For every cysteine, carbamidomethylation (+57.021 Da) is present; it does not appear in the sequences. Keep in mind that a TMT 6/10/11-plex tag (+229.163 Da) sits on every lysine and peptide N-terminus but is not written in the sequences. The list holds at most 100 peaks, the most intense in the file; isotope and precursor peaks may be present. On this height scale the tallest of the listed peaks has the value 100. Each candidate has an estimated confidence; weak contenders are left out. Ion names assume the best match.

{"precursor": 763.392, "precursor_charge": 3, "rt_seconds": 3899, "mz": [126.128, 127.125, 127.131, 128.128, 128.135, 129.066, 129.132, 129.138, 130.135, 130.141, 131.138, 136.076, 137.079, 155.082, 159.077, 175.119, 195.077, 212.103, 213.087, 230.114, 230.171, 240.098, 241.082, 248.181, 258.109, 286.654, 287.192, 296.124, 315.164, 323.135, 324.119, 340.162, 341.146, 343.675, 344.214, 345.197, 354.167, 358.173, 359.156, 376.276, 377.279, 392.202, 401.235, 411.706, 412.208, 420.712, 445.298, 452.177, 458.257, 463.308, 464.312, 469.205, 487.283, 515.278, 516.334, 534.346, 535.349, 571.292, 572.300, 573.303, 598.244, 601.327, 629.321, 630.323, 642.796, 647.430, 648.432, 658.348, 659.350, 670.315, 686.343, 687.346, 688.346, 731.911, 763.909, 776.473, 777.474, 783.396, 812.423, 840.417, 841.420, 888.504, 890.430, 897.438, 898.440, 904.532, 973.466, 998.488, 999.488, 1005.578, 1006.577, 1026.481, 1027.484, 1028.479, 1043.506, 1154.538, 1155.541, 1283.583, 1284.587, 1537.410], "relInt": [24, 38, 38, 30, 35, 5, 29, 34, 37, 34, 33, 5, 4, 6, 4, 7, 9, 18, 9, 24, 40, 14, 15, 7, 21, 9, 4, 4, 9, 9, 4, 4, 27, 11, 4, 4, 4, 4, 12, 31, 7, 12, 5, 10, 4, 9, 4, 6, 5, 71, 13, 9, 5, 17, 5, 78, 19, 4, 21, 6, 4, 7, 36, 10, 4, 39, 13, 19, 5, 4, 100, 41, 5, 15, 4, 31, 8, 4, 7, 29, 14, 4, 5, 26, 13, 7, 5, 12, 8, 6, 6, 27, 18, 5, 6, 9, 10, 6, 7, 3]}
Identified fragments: 376.276 = y1 +K, 463.308 = y2 +S, 534.346 = y3 +A, 647.430 = y4 +L, 776.473 = y5 +E, 904.532 = y6 +Q, 1005.578 = y7 +T, 287.192 = b1 +G, 344.214 = b2 +G, 401.235 = b3 +G, 458.257 = b4 +G, 515.278 = b5 +G, 572.300 = b6 +G, 629.321 = b7 +G, 686.343 = b8 +G, 783.396 = b9 +P, 840.417 = b10 +G, 897.438 = b11 +G, 1026.481 = b12 +E, 1154.538 = b13 +Q, 1283.583 = b14 +E, 445.298 = y2-H2O, 516.334 = y3-H2O, 487.283 = a5, 601.327 = a7, 658.348 = a8, 812.423 = a10, 998.488 = a12, 155.082 = internal-GP, 159.077 = internal-AS, 212.103 = internal-GGP, 230.114 = internal-TQ, 240.098 = internal-EQ-H2O, 258.109 = internal-EQ, 341.146 = internal-PGGE, 359.156 = internal-QET, 469.205 = internal-PGGEQ, 598.244 = internal-PGGEQE, 230.171 = tag ion, 126.128 = reporter, 127.125 = reporter, 127.131 = reporter, 128.128 = reporter, 128.135 = reporter, 129.132 = reporter, 129.138 = reporter, 130.135 = reporter, 130.141 = reporter, 131.138 = reporter, 377.279 = y1 M+1, 464.312 = y2 M+1, 535.349 = y3 M+1, 573.303 = b6 M+1, 630.323 = b7 M+1, 648.432 = y4 M+1, 659.350 = a8 M+1, 687.346 = b8 M+1, 688.346 = b8 M+2, 777.474 = y5 M+1, 841.420 = b10 M+1, 898.440 = b11 M+1, 999.488 = a12 M+1, 1006.577 = y7 M+1, 1027.484 = b12 M+1, 1028.479 = b12 M+2, 1155.541 = b13 M+1, 1284.587 = b14 M+1
Peptide: GGGGGGGGPGGEQETQELASK (prob. 99%)
Modifications: only the fixed ones; Elemental formula: C88[13C]8H156N26[15N]2O36; Explained intensity: 86%; Source protein: Transcriptional regulator protein Pur-beta (Purb, O35295); Position in protein: 29-49; Organism: Mus musculus; Neutral mass: 2287.154 Da; Residues the ladder does not order: none

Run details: This sample is of Mus musculus origin. Conditions of this sample: material: spinal cord, Triton X-100 insoluble fraction; extract: 0.5% Triton X-100 insoluble fraction. Peptides were generated by digestion with trypsin. Mass spectrometer used: Orbitrap Fusion Lumos.